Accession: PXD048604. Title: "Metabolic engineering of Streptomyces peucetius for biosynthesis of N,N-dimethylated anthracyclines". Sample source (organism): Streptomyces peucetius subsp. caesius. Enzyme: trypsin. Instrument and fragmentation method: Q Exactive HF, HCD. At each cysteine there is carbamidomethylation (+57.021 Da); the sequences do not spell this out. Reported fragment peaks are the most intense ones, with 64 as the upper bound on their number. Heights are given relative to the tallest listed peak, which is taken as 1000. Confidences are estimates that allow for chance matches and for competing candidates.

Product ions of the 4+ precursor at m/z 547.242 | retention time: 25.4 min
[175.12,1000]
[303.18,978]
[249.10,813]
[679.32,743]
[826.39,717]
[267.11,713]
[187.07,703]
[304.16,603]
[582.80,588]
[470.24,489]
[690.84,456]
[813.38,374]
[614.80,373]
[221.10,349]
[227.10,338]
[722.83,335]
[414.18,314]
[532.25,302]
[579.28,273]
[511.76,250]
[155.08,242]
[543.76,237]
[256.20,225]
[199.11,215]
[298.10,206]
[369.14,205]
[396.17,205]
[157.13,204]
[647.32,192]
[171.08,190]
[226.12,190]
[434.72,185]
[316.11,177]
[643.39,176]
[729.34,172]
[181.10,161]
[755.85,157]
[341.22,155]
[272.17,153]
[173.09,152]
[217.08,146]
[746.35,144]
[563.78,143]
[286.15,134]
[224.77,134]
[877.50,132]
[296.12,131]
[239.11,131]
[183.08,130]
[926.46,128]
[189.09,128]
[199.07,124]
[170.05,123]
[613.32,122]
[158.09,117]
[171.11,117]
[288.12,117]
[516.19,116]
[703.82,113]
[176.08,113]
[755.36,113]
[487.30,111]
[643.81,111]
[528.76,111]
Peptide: EAGEEPESEAAM[+15.9949]AAAEEHRR - 90%
Formula: C86H136N28O37S
Theoretical neutral mass: 2184.9342 Da
Share of listed intensity explained: 36%
Order not fixed by the main ion series: E1-E5, P6-E7, A14-R19
Marked peaks:
  175.12 y1
  434.72 y7 2+
  470.24 y8 2+
  543.76 y9 2+
  579.28 y10 2+
  614.80 y11 2+
  679.32 y12 2+
  722.83 y13 2+
  516.19 b5
  158.09 y1-NH3
  511.76 y9-CH4SO 2+
  582.80 y11-CH4SO 2+
  647.32 y12-CH4SO 2+
  690.84 y13-CH4SO 2+
  183.08 b2-H2O
  369.14 b4-H2O
  173.09 a2
  298.10 int GEE-H2O
  316.11 int GEE